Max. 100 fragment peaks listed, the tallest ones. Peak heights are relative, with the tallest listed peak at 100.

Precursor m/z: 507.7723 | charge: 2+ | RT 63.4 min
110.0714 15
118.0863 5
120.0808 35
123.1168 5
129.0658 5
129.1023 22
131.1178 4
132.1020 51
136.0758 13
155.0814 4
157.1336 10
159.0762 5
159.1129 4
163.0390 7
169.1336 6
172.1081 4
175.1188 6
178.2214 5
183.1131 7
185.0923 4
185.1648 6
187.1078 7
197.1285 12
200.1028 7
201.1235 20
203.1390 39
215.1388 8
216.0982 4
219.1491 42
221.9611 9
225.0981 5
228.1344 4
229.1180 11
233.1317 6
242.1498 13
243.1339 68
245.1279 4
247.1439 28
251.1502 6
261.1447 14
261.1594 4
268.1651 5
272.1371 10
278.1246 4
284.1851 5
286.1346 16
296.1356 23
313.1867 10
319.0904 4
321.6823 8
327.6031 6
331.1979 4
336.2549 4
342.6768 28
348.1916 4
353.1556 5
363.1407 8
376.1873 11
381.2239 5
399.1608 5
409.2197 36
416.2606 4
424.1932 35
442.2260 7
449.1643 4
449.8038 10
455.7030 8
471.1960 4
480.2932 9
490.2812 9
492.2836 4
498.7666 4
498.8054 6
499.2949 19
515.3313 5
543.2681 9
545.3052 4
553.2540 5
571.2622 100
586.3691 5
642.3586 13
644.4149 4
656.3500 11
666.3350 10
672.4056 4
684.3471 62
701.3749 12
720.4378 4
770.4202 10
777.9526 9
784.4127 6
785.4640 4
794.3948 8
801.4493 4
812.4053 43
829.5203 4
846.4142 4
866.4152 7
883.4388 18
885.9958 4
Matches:
1. HSQAFLQAI (0.99)
Mods: none
Identified fragments: imm(H) (110.0714) | imm(F) (120.0808) | y_1 (132.1020) | internal QA-CO (172.1081) | internal QA (200.1028) | y_2 (203.1390) | internal SQ (216.0982) | b_2 (225.0981) | internal LQ (242.1498) | internal FL (261.1594) | b_5^2+ (286.1346) | y_3-H2O (313.1867) | y_3 (331.1979) | b_6^2+ (342.6768) | b_3 (353.1556) | b_4 (424.1932) | b_8^2+ (442.2260) | parent-H2O^2+ (498.7666) | a_5 (543.2681) | b_5-H2O (553.2540) | b_5 (571.2622) | a_6 (656.3500) | b_6-H2O (666.3350) | b_6 (684.3471) | a_7 (784.4127) | b_7-H2O (794.3948) | b_7 (812.4053) | b_8-NH3 (866.4152) | b_8 (883.4388)

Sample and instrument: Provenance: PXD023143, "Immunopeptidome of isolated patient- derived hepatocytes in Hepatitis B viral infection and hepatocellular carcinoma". The origin of the sample is Homo sapiens. No protease was used to prepare these peptides. Fragmentation by HCD; spectra measured on Orbitrap Fusion Lumos.